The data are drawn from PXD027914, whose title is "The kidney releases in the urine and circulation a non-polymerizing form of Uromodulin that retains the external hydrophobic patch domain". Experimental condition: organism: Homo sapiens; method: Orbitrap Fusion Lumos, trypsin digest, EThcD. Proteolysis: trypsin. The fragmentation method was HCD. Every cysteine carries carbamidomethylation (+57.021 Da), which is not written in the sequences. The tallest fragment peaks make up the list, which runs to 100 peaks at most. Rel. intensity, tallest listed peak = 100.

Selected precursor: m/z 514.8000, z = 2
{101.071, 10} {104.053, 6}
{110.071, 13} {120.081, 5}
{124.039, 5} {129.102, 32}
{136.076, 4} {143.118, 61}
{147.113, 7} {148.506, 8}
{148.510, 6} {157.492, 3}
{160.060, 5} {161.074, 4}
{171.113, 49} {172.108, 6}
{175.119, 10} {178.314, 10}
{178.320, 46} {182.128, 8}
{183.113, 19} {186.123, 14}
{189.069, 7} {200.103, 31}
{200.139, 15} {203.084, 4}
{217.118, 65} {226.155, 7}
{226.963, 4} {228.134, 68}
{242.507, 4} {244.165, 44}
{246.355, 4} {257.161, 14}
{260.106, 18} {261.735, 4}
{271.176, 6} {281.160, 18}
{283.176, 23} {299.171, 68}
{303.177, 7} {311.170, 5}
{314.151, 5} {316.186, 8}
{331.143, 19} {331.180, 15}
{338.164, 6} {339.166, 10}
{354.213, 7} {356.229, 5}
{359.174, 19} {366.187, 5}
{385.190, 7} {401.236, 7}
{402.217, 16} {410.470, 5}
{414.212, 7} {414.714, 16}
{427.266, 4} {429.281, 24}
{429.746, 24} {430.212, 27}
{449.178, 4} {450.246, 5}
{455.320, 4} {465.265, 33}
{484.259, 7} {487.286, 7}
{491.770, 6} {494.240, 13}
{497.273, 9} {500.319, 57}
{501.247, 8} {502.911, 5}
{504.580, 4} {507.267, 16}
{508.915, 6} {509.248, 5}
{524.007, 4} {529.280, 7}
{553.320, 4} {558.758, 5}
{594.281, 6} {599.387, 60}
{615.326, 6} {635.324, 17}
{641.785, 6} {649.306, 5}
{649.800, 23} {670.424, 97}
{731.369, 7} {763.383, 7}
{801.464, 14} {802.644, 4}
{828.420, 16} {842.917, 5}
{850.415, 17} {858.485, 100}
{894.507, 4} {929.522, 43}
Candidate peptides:
* VAGMAVAGKPK (99%)
Theoretical neutral mass: 1027.5848 Da
Error: +0.6 ppm
Cleavages seen: 9 of 10
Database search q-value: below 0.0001
Observed mass: 1027.585 Da
Stretches of unproven order: G8-K9
Marked peaks: imm(M) 104.053 | y1-H2O+ 129.102 | a2+ 143.118 | y1+ 147.113 | int. GM-CO 161.074 | b2+ 171.113 | int. GK 186.123 | int. GM 189.069 | a3+ 200.139 | int. MA 203.084 | y2-H2O+ 226.155 | b3+ 228.134 | y2+ 244.165 | int. AGK 257.161 | int. AGM 260.106 | int. GKP 283.176 | int. AVAG 299.171 | int. AGMA 331.143 | a4+ 331.180 | int. AGKP 354.213 | int. VAGK 356.229 | b4+ 359.174 | y8++ 401.236 | a5+ 402.217 | y4+ 429.281 | y9++ 429.746 | b5+ 430.212 | y10++ 465.265 | y5+ 500.319 | b6+ 529.280 | y6+ 599.387 | y7+ 670.424 | y8+ 801.464 | y9+ 858.485 | y10+ 929.522